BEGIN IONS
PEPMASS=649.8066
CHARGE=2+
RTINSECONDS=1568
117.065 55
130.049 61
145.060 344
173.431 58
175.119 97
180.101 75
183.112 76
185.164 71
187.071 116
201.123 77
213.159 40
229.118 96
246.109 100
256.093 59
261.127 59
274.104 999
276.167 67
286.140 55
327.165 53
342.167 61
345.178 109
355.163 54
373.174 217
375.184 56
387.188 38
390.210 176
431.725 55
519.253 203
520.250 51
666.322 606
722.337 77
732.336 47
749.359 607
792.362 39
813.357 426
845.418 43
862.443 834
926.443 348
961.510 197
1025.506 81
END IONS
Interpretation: SGEVLM(ox)FENTR (prob. 99%)
Mods: oxidation on M6; Molecular formula: C54H87N15O20S; Monoisotopic mass: 1297.5973 Da; Intensity explained: 89%; From protein: Phosphoglycerate kinase (pgk, Q8RFN7); Organism: Fusobacterium nucleatum; Observed mass: 1297.599 Da
Fragment annotation: 175.119 (y1) | 276.167 (y2) | 390.210 (y3) | 519.253 (y4) | 666.322 (y5) | 813.357 (y6) | 926.443 (y7) | 1025.506 (y8) | 145.060 (b2) | 274.104 (b3) | 373.174 (b4) | 749.359 (y6-CH4SO) | 862.443 (y7-CH4SO) | 961.510 (y8-CH4SO) | 256.093 (b3-H2O) | 355.163 (b4-H2O) | 117.065 (a2) | 246.109 (a3) | 345.178 (a4) | 185.164 (int. VL-CO) | 187.071 (int. GE) | 201.123 (int. EV-CO) | 213.159 (int. VL) | 229.118 (int. EV) | 261.127 (int. LM(ox)) | 286.140 (int. GEV)

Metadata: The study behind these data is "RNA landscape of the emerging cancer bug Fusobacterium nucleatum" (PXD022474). Biological source: Fusobacterium nucleatum subsp. nucleatum ATCC 23726. Experimental condition: strain: ATCC 23726. The protein sample was treated with trypsin for digestion. For these measurements the instrument was Orbitrap Fusion and fragmentation was done by HCD.